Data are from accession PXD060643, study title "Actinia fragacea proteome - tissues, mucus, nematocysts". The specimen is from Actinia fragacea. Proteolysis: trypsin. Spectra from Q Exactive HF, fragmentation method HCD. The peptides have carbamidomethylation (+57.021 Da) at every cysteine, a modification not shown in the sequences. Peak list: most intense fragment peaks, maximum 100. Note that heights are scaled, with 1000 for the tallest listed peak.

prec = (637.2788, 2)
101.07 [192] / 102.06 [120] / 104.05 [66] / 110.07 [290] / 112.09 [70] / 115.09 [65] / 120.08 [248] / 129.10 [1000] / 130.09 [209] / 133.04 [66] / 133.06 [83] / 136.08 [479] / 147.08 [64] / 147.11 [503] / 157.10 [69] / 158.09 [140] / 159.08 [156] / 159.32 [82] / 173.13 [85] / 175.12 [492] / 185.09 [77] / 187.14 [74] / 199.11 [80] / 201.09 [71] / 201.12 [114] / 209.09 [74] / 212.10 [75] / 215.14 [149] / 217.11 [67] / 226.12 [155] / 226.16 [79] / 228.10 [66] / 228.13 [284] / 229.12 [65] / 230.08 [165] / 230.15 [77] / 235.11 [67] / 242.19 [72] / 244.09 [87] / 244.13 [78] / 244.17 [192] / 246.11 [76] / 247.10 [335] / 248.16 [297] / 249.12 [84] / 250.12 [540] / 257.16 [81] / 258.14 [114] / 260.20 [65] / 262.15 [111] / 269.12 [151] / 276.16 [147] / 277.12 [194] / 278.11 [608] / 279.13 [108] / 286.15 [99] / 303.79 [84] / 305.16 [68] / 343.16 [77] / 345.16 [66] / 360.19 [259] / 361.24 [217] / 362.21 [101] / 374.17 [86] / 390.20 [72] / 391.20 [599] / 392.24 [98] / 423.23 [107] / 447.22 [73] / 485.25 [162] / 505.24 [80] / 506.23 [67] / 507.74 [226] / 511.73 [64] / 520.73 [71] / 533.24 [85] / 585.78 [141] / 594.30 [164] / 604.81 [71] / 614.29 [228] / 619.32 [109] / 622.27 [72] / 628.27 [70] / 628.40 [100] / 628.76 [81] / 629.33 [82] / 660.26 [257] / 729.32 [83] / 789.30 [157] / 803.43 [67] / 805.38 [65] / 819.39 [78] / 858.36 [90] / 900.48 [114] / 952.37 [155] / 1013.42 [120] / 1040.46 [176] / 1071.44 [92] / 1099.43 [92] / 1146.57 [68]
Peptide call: SGDREDEYFR - almost certain
Modified residues: none
Molecular formula: C53H76N16O21
Mass error: +4.7 ppm
Explained intensity: 22%
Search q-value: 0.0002
Protein: Uncharacterized protein LOC116290544 (LOC116290544, A0A6P8HLH3)
Location: 538-547
Order not fixed by the main ion series: S1-D3
Assigned peaks: 175.12 is y1; 485.25 is y3; 614.29 is y4; 729.32 is y5; 858.36 is y6; 507.74 is y7^2; 660.26 is b6; 789.30 is b7; 952.37 is b8; 1099.43 is b9; 158.09 is y1-NH3; 305.16 is y2-NH3; 1071.44 is a9; 628.27 is parent-H2O^2; 628.76 is parent-NH3^2; 102.06 is imm. E; 112.09 is imm. R-NH3; 120.08 is imm. F; 136.08 is imm. Y